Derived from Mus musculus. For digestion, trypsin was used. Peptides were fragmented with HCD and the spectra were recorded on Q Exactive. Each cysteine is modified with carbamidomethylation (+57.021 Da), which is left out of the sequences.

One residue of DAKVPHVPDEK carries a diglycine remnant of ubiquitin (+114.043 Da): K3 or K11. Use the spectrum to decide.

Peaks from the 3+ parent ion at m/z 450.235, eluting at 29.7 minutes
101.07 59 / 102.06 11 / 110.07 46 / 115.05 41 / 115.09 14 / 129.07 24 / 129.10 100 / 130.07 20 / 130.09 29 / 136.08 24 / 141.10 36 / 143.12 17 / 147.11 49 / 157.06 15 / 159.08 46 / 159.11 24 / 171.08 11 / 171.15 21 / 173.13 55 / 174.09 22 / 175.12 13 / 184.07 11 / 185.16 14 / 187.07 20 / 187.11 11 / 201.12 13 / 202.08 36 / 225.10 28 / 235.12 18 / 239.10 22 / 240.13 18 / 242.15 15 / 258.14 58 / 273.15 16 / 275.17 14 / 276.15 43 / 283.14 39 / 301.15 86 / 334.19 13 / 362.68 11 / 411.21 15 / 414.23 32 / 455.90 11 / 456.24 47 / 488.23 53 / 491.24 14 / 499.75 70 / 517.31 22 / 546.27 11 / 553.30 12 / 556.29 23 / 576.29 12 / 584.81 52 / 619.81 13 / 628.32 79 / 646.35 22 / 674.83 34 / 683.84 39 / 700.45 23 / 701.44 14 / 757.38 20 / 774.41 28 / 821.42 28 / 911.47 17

K3 bears the modification, and the peptide is DAK(gg)VPHVPDEK. Evidence: y1 at 147.11, y2 at 276.15 and y4 at 488.23. Fits K3. Does not fit K11.

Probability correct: 0.99
Fragment matches: immonium E = 102.06, immonium H = 110.07, y1-H2O = 129.10, y1-NH3 = 130.09, y1 = 147.11, a2 = 159.08, b2 = 187.07, y2-H2O = 258.14, y2 = 276.15, internal VPH = 334.19, y6 2+ = 362.68, y7 2+ = 411.21, y4 = 488.23, internal PHVPD = 546.27, y7 = 821.42